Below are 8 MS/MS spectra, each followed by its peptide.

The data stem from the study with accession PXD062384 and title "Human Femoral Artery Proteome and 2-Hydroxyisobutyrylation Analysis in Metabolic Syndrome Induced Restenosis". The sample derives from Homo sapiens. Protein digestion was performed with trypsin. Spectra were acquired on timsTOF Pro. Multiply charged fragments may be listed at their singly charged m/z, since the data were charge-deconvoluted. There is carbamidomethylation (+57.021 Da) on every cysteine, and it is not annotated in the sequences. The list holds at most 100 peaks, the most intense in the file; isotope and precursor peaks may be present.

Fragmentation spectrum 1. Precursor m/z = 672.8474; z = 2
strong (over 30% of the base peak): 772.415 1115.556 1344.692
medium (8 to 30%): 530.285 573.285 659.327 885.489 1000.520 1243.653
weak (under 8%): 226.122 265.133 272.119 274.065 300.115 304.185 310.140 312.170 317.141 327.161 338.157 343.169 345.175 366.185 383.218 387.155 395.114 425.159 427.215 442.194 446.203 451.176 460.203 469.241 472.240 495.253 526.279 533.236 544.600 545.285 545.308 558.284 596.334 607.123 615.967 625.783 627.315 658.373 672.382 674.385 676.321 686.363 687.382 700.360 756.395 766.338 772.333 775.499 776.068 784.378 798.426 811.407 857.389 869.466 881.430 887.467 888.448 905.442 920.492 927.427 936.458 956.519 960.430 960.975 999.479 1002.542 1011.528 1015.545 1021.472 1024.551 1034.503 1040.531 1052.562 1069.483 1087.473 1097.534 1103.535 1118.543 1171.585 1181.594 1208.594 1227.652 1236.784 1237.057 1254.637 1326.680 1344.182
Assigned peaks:
383.218	y3
530.285	y4
659.327	y5
772.415	y6
885.489	y7
1000.520	y8
1115.556	y9
558.284	y9++
1243.653	y10
345.175	b3
460.203	b4
573.285	b5
686.363	b6
366.185	y3-NH3
1097.534	y9-H2O
327.161	b3-H2O
442.194	b4-H2O
1344.692	parent
472.240	int(KDDI)
Best match: TKDDIIEFAHR
Reliability: confident
Source protein: Protein disulfide-isomerase TMX3 (TMX3, Q96JJ7) | Protein's organism: Homo sapiens

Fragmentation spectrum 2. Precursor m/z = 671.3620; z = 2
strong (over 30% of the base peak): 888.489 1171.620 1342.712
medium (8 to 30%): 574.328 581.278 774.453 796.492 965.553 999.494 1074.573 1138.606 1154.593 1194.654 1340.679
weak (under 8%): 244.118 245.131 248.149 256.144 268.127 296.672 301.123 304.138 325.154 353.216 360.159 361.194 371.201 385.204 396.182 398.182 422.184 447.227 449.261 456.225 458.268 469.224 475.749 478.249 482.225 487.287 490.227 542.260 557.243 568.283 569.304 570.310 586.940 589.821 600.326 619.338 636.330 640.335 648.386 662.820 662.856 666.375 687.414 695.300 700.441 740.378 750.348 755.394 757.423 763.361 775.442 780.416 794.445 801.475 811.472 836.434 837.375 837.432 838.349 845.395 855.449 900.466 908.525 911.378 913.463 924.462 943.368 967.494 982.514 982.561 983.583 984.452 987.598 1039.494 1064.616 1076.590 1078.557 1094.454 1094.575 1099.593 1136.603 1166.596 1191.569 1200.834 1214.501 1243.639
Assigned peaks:
458.268	y4
796.492	y7
982.561	y8
1194.654	y10
245.131	b2
360.159	b3
999.494	b8
965.553	y8-NH3
1078.557	b9-H2O
662.856	parent-NH3++
Best match: FPDWPIKDPVK
Reliability: fairly confident
Source protein: DnaJ homolog subfamily C member 13 (DNAJC13, O75165) | Protein's organism: Homo sapiens

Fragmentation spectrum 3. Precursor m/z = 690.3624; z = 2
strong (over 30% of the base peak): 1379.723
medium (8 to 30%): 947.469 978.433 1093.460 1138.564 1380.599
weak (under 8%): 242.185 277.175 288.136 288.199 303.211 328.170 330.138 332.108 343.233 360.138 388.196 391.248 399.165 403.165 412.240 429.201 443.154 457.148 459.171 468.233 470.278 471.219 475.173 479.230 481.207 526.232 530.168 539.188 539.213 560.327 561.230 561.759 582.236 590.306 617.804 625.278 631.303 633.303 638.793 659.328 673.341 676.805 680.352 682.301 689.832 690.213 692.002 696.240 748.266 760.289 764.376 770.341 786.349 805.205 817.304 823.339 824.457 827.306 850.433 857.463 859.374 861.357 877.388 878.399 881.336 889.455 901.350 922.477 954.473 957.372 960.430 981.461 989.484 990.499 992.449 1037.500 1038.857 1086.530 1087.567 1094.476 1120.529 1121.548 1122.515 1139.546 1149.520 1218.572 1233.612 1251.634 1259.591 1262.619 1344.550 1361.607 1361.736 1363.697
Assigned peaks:
680.352	y6
922.477	y8
1037.500	y9
1251.634	y11
242.185	b2
343.233	b3
989.484	b9
1120.529	b10
1233.612	b11
617.804	y11-NH3++
1379.723	parent
Best match: KLTDNQTSTMIK
Reliability: fairly confident

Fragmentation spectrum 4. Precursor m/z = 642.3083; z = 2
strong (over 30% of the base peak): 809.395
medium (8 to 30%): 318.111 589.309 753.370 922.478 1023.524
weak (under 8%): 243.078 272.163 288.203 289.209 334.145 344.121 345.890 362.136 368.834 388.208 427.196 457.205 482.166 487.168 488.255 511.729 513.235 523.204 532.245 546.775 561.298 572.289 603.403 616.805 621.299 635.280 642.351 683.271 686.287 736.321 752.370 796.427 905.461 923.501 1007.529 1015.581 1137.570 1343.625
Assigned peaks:
288.203	y2
589.309	y4
752.370	y5
809.395	y6
922.478	y7
1023.524	y8
362.136	b3
532.245	b5
572.289	y4-NH3
243.078	b2-H2O
334.145	a3
Best match: [Acetyl]-SMTLGYWDIR
Reliability: confident
Source protein: Glutathione S-transferase Mu 4 (GSTM4, Q03013) | Protein's organism: Homo sapiens

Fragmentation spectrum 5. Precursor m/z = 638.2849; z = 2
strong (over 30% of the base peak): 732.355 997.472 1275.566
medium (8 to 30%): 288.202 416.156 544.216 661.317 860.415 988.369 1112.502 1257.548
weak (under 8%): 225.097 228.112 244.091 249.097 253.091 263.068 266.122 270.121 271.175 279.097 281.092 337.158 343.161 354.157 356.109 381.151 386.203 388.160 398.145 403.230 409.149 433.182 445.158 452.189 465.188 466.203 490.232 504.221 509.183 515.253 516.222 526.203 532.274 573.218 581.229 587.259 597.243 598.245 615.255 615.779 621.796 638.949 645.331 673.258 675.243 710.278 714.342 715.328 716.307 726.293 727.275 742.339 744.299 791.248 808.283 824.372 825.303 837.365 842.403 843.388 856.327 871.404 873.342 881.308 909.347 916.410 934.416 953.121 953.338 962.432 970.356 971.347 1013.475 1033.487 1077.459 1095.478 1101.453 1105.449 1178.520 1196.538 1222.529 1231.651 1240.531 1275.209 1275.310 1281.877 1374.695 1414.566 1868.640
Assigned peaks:
288.202	y2
403.230	y3
532.274	y4
661.317	y5
732.355	y6
860.415	y7
997.472	y8
1112.502	y9
279.097	b2
416.156	b3
544.216	b4
615.255	b5
744.299	b6
873.342	b7
988.369	b8
1101.453	b9
271.175	y2-NH3
386.203	y3-NH3
515.253	y4-NH3
714.342	y6-H2O
715.328	y6-NH3
842.403	y7-H2O
843.388	y7-NH3
490.232	y8-H2O++
1095.478	y9-NH3
398.145	b3-H2O
526.203	b4-H2O
597.243	b5-H2O
726.293	b6-H2O
727.275	b6-NH3
970.356	b8-H2O
971.347	b8-NH3
388.160	a3
516.222	a4
587.259	a5
1275.566	parent
381.151	int(DHQ)
445.158	int(AEED)
452.189	int(DHQA)
466.203	int(HQAE)
Best match: YDHQAEEDLR
Reliability: confident
Source protein: Calponin-3 (CNN3, Q15417) | Protein's organism: Homo sapiens

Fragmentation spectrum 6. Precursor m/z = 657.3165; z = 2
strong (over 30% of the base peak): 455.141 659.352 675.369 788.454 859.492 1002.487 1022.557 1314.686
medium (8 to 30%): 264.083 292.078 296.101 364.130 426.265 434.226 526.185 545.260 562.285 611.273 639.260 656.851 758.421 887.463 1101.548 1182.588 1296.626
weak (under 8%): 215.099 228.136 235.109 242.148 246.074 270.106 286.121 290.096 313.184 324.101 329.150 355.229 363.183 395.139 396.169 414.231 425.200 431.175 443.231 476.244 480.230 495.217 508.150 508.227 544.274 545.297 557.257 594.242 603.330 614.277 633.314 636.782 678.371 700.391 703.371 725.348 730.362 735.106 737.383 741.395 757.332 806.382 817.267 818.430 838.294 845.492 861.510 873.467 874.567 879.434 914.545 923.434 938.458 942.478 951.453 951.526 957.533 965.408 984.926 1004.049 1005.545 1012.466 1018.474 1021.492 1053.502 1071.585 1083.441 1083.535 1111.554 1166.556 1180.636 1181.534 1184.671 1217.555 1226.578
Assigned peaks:
434.226	y4
562.285	y5
675.369	y6
788.454	y7
859.492	y8
1022.557	y9
1182.588	y10
292.078	b2
455.141	b3
526.185	b4
639.260	b5
951.453	b8
544.274	y5-H2O
545.260	y5-NH3
264.083	a2
611.273	a5
235.109	int(YA)
324.101	int(CY)
395.139	int(CYA)
508.227	int(CYAI)
Best match: MCYAIIQAESK
Reliability: confident
Source protein: MIF4G domain-containing protein (MIF4GD, A9UHW6) | Protein's organism: Homo sapiens

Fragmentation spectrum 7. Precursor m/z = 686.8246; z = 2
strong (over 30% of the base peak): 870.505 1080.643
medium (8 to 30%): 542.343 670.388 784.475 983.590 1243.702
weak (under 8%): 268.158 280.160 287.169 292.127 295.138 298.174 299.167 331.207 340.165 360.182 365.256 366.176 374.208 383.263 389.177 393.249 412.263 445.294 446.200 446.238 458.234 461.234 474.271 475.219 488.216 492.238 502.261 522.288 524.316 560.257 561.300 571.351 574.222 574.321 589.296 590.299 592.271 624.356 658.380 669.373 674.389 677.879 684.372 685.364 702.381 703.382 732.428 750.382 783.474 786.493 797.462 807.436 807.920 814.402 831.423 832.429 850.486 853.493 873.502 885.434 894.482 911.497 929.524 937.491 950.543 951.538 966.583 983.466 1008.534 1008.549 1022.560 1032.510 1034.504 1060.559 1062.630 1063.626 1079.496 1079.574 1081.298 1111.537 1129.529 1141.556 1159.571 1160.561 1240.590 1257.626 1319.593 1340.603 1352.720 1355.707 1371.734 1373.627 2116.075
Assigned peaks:
814.402	y6
885.434	y7
1032.510	y8
1160.561	y9
1257.626	y10
488.216	b4
1240.590	y10-NH3
Best match: DPQFAEDYIFK
Reliability: fairly confident
Source protein: 5'-3' exoribonuclease 2 (XRN2, Q9H0D6) | Protein's organism: Homo sapiens

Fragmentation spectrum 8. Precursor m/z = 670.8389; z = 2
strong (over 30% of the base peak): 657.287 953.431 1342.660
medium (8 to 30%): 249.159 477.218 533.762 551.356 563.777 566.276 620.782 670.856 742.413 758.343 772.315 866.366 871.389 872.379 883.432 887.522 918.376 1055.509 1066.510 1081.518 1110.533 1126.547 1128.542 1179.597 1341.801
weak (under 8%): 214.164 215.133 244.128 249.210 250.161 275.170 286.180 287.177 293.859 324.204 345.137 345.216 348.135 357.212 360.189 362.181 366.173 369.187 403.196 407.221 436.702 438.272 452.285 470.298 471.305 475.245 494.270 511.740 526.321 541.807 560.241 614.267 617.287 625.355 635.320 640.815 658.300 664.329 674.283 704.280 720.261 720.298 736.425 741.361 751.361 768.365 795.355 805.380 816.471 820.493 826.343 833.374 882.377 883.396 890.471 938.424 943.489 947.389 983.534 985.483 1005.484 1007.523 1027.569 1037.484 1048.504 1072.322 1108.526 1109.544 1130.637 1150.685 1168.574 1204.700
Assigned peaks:
657.287	y5
772.315	y6
871.389	y7
1055.509	y9
1126.547	y10
563.777	y10++
286.180	b3
357.212	b4
470.298	b5
1109.544	b10
1037.484	y9-H2O
1108.526	y10-H2O
452.285	b5-H2O
551.356	b6-H2O
Best match: TLAALVDHCQGR
Reliability: confident
Source protein: Gamma-tubulin complex component 3 (TUBGCP3, Q96CW5) | Protein's organism: Homo sapiens